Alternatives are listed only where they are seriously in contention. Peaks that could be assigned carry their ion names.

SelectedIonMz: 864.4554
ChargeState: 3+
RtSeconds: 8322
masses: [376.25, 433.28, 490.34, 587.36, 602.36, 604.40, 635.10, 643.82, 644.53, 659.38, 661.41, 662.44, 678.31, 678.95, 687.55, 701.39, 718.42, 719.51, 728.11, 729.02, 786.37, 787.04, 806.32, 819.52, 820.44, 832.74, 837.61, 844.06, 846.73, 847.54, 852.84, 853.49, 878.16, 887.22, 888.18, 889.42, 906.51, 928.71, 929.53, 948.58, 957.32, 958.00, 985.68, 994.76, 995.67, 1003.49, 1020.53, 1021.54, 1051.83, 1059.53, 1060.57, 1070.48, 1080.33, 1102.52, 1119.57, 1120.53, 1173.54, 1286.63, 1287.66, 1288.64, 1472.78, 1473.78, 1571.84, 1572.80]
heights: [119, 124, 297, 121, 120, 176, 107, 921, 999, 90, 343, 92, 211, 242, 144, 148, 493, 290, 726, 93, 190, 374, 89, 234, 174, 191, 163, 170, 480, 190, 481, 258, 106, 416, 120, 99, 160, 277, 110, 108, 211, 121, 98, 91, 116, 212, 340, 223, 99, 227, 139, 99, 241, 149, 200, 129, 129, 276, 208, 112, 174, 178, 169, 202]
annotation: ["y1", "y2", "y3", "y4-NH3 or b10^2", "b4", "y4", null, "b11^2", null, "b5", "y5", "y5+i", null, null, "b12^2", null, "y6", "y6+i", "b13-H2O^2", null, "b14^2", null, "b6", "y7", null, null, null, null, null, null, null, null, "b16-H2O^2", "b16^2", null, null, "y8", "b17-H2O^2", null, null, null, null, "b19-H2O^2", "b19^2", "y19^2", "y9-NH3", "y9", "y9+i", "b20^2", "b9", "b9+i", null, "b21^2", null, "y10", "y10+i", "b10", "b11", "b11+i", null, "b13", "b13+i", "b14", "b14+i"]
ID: (+229.16)-LSGDGM(+15.99)GPVNISVVNSTGGNGGK(+229.16)
Certainty: almost certain
Could also be: none
Modified residues: a TMT 6/10/11-plex tag on the N-terminus, oxidation on M6 and a TMT 6/10/11-plex tag on K23; Explained intensity: 62%; Protein match: Keratin, type II cytoskeletal 7 (Krt7, Q9DCV7); Species: Mus musculus; Precursor neutral mass: 2590.344 Da; Stretches of unproven order: L1-D4, G7-V9

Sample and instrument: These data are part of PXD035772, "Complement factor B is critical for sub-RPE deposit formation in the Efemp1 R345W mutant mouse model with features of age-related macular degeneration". The sample is from Mus musculus. The study tests whether alternative complement pathway factor B (Cfb) is needed for sub-RPE deposit formation in Efemp1 R345W knock-in mice, a model with features of age-related macular degeneration. Eye proteomes from aged mice of different genotypes were compared by TMT11 multiplexed quantitative proteomics. All runs are fractions of one pooled labelled sample. Whole eyes minus lens; reduction, alkylation, ethanol-chloroform precipitation, trypsin digestion, TMT11 labelling, pooled, high-pH reversed-phase fractionation into 12 fractions, SPS-MS3 on Orbitrap Fusion Lumos. Enzymatic digestion was performed using trypsin. Instrument: Orbitrap Fusion Lumos; fragmentation: CID. The fragment scans are low resolution (about ±0.5 m/z).